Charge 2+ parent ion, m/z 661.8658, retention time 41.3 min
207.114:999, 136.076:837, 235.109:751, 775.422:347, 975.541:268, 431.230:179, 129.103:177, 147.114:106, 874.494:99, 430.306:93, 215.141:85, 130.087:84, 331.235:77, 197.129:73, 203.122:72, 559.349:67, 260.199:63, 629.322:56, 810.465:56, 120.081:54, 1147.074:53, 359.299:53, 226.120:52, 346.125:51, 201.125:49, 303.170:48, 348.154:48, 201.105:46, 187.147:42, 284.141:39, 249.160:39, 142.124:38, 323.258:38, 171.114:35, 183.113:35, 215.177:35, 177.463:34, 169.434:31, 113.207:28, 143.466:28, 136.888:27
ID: AYITVSEEVALK (confidence 99%)
Modified residues: none | Elemental formula: C60H99N13O20 | Calculated mass: 1321.7129 Da | Precursor mass error: +3.1 ppm | Share of listed intensity explained: 84% | Bonds covered: 9 of 11 | Residues whose order the peaks leave open: A1-Y2, S6-E7
Labelled peaks: 147.11: y1, 260.20: y2, 331.24: y3, 430.31: y4, 559.35: y5, 775.42: y7, 874.49: y8, 975.54: y9, 235.11: b2, 129.10: y1-H2O, 130.09: y1-NH3, 431.23: b4-H2O, 207.11: a2, 171.11: int. VA, 183.11: int. TV-H2O, 187.15: int. IT-CO, 197.13: int. IT-H2O, 201.13: int. TV, 215.14: int. IT, 346.13: int. SEE, 136.08: immonium Y

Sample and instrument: The sample was sourced from Homo sapiens. Fragmentation method: HCD.